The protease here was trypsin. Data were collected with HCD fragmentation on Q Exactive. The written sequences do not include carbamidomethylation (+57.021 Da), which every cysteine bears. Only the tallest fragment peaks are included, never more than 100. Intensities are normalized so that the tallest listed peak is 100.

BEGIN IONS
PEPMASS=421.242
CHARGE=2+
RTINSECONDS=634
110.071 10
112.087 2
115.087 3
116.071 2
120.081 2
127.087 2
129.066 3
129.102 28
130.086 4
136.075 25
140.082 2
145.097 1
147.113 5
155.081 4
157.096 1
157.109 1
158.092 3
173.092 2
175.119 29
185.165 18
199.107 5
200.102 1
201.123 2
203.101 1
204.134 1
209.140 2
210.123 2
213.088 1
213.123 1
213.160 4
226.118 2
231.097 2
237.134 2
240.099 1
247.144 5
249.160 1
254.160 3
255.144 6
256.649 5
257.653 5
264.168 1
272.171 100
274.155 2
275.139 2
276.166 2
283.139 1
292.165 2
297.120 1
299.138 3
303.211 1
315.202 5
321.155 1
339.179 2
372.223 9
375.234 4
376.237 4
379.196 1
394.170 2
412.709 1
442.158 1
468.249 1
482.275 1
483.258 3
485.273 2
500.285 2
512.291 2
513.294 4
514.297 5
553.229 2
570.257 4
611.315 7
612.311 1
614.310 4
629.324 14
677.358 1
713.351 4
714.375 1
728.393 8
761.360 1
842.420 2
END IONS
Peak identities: y1+ +K at 147.113, y3+ +PA at 315.202, y4+ +G at 372.223, y5+ +Q at 500.285, y6+ +E at 629.324, y7+ +V at 728.393, b2+ +IV at 213.160, y1-H2O+ at 129.102, y1-NH3+ at 130.086, y2-NH3+ at 201.123, y5-NH3+ at 483.258, y6-H2O+ at 611.315, b7-H2O+ at 677.358, a2+ at 185.165
Candidates:
1. IVEQGPAK, probability 99%
Molecular formula: C37H64N10O12; Monoisotopic mass: 840.4705 Da; Explained intensity: 26%; Bonds covered: 6 of 7; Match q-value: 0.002; Measured neutral mass: 840.469 Da; Order not fixed by the main ion series: P6-A7